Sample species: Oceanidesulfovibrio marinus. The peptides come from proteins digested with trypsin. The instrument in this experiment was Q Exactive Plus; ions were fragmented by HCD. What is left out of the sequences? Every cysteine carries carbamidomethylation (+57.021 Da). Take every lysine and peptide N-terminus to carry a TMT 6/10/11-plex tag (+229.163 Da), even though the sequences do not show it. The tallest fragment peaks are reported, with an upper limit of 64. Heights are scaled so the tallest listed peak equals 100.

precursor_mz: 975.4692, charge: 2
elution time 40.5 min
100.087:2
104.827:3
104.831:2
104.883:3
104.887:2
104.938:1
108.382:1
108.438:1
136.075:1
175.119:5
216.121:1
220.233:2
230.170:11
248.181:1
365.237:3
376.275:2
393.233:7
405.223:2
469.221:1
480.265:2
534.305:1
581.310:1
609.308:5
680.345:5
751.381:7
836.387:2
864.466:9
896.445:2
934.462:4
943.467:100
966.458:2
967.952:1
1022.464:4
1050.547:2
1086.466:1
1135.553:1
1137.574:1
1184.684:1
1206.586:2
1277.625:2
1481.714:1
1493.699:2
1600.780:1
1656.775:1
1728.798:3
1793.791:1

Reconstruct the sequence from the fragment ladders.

The precursor m/z of 975.4692 at charge 2+ translates to a neutral mass of 1948.924 Da.

y ions, from the C-terminus, starting at water plus a proton (19.018):
y1 175.119: +156.101 = R
y3 469.221: +294.102 = possibly F + M(+15.99), or M + Y (order not shown)
y 1086.466: +617.245 = a gap that this step does not resolve
Subtract the last y ion from the whole peptide (MH+): 863.47 = a gap that this step does not resolve

b series, N-terminal residue first, counted from a proton (1.007):
b1 393.233: +392.226 = Y with the terminal +229.16
b2 480.265: +87.032 = S
b3 609.308: +129.043 = E
b4 680.345: +71.037 = A
b5 751.381: +71.036 = A
b6 864.466: +113.085 = L/I
b7 1050.547: +186.081 = W
b8 1137.574: +87.027 = S
b 1481.714: +344.140 = a gap that this step does not resolve
Last b ion to whole peptide (MH+, less water): 450.21 = a gap that this step does not resolve

Sequence with mass gaps: YSEAALWS(344.140 Da)(294.102 Da)R. Mass does not tell L from I, so L stands for either.

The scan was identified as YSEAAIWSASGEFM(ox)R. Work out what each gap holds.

ASGE weighs 344.133, for the gap of 344.140.
FM(ox) weighs 294.104, for the gap of 294.102.
Its calculated mass is 1948.919 Da, and the precursor gives 1948.924.

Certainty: confident, 99%
What each peak is:
136.075  immonium Y
175.119  y1
230.170  cleaved tag
365.237  a1
393.233  b1
405.223  y3-CH4SO
469.221  y3
480.265  b2
581.310  a3
609.308  b3
680.345  b4
751.381  b5
836.387  y8-CH4SO
864.466  b6
943.467  precursor-CH4SO++
966.458  precursor-H2O++
1022.464  y9-CH4SO
1050.547  b7
1086.466  y9
1135.553  y10-CH4SO
1137.574  b8
1206.586  y11-CH4SO
1277.625  b10-H2O
1481.714  b12
1493.699  y14-CH4SO